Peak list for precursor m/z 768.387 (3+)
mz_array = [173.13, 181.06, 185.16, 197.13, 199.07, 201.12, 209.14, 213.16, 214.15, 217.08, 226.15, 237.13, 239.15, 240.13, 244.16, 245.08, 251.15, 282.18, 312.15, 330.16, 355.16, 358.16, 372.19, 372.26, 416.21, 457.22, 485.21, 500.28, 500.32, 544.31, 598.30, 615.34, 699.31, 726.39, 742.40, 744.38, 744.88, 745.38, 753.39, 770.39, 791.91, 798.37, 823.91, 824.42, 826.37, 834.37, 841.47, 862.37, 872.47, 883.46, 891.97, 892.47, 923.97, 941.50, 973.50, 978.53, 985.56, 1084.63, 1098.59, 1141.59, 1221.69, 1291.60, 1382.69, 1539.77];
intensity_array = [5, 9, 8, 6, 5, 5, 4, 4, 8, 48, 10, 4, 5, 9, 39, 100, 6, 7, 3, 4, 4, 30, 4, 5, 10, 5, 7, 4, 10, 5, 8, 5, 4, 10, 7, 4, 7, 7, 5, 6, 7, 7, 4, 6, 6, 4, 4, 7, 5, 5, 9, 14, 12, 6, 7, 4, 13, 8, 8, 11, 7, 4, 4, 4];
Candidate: DEIVSLYM(ox)DHVLEKDQKPK [99%]
PTMs: oxidation on M8 | Formula: C101H163N25O34S | Theoretical neutral mass: 2302.1515 Da | Matched intensity: 64% | Source protein: Tetracyclin repressor-like C-terminal domain-containing protein (Fjoh_0063, A5FNW4) | Order taken from the database: D1-E2, S5-L6, Y7-D9, E13-K14, P18-K19
Fragment annotation: 244.16 y2 | 372.26 y3 | 500.32 y4 | 615.34 y5 | 872.47 y7 | 985.56 y8 | 1084.63 y9 | 1221.69 y10 | 823.91 y13^2 | 923.97 y15^2 | 973.50 y16^2 | 245.08 b2 | 358.16 b3 | 457.22 b4 | 226.15 y2-H2O | 791.91 y13-CH4SO^2 | 891.97 y15-CH4SO^2 | 941.50 y16-CH4SO^2 | 217.08 a2 | 330.16 a3 | 173.13 SL-CO internal | 185.16 IV-CO internal | 201.12 SL internal | 209.14 HV-CO internal | 213.16 IV internal | 237.13 HV internal | 372.19 KDQ internal | 500.28 KDQK internal | 892.47 y15-CH4SO^2 iso1

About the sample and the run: Taxonomy: Flavobacterium johnsoniae UW101. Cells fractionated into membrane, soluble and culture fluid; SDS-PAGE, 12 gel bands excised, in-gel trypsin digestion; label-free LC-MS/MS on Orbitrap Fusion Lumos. Experimental condition: strain: UW101; material: soluble fraction; extract: SDS-PAGE gel bands, trypsin digest. Protease: trypsin. Data acquired on Orbitrap Fusion Lumos.